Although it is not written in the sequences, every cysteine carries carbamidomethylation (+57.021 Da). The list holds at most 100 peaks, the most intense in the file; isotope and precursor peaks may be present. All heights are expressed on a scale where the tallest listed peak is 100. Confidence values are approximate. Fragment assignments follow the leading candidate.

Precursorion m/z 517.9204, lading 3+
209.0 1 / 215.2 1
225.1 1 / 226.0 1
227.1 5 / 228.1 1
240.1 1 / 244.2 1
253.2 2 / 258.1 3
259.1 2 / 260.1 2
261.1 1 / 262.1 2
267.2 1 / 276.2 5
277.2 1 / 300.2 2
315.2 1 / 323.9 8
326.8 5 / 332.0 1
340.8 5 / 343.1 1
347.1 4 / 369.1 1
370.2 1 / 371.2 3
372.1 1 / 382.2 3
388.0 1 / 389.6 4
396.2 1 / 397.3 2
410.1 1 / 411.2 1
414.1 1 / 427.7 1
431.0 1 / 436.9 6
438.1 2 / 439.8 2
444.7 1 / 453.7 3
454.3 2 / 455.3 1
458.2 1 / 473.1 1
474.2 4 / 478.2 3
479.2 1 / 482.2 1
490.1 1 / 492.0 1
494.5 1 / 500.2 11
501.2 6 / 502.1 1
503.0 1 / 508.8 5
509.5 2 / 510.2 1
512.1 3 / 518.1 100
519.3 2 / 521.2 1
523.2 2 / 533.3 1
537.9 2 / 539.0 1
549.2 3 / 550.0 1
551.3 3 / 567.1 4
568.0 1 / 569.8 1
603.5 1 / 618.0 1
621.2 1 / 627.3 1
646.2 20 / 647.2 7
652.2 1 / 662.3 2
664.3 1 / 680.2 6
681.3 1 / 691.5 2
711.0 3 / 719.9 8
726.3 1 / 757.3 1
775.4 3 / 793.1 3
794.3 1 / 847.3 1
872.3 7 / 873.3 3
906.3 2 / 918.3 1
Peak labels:
ion	m/z
y6	646.2
y13 2+	719.9
y6 2+	323.9
y6 iso1	647.2
y8	872.3
b6	680.2
y8 2+	436.9
b6 2+	340.8
y3	347.1
b7 2+	389.6
y4	478.2
b5	551.3
precursor-H2O 3+	512.1
b8 2+	453.7
y5	549.2
y8 iso1	873.3
y2-H2O	258.1
y7	775.4
b8	906.3
b7 3+	260.1
b10 2+	537.9
b6-H2O	662.3
b6 iso1	681.3
b4	414.1
y4 iso1	479.2
y5 iso1	550.0
Proposed sequence: LGKDHEPEPAMAEK (0.99)
Modifications: none; Molecular formula: C66H106N18O23S; Precursor error: -0.3 ppm; Matched intensity: 32%; Bonds covered: 9 of 13; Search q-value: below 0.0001; Order not shown by the fragments: G2-D4, A12-K14

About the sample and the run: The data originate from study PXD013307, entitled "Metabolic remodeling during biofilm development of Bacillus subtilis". The sample derives from Bacillus subtilis subsp. subtilis NCIB 3610 = ATCC 6051 = DSM 10. Sample conditions: strain: NCIB 3610; material: pellicle biofilm cells; time: 28 h. The proteins had been digested by trypsin. MS2 fragmentation method: HCD. The fragment scans are low resolution (about ±0.5 m/z).